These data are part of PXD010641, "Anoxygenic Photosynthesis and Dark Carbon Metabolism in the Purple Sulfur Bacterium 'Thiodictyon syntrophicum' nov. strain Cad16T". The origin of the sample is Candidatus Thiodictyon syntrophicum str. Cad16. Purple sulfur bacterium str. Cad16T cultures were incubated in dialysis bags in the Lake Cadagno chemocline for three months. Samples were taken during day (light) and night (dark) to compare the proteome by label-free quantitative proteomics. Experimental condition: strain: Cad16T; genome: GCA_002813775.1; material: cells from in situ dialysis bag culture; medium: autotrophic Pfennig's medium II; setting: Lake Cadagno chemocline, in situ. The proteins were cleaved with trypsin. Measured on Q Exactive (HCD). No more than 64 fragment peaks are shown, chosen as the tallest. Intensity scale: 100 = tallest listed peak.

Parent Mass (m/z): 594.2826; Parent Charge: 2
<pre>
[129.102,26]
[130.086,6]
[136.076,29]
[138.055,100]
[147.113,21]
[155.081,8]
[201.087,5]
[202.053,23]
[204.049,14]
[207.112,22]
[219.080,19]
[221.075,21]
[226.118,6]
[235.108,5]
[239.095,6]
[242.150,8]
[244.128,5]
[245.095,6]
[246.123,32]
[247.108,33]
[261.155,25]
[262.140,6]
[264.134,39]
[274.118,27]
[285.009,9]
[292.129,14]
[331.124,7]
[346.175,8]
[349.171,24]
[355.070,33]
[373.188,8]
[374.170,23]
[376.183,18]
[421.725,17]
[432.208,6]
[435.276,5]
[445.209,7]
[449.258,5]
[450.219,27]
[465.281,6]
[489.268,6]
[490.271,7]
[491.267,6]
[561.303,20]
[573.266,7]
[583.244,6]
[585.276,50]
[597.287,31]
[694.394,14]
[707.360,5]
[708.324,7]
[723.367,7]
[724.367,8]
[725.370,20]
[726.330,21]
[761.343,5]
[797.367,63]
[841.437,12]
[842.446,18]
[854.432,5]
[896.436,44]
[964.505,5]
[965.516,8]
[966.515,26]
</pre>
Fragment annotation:
* 147.113 = y1+
* 262.140 = y2+
* 349.171 = y3+
* 450.219 = y4+
* 597.287 = y5+
* 726.330 = y6+
* 797.367 = y7+
* 896.436 = y8+
* 292.129 = b2+
* 129.102 = y1-H2O+
* 130.086 = y1-NH3+
* 244.128 = y2-H2O+
* 432.208 = y4-H2O+
* 708.324 = y6-H2O+
* 274.118 = b2-H2O+
* 373.188 = b3-H2O+
* 374.170 = b3-NH3+
* 445.209 = b4-NH3+
* 573.266 = b5-H2O+
* 264.134 = a2+
* 585.276 = precursor-H2O++
* 201.087 = internal AE
* 136.076 = imm. Y
Possible sequences: {"QYVAEFTSDK": "99%"}
Modifications: none
Calculated monoisotopic mass: 1186.5506 Da
Precursor mass error: +0.0 ppm
Explained intensity: 45%
Bond coverage: 8 of 9
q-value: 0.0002
From protein: Phosphate ABC transporter substrate-binding protein (THSYN_05760, A0A2K8U645)
Protein's organism: Candidatus Thiodictyon
Observed mass: 1186.551 Da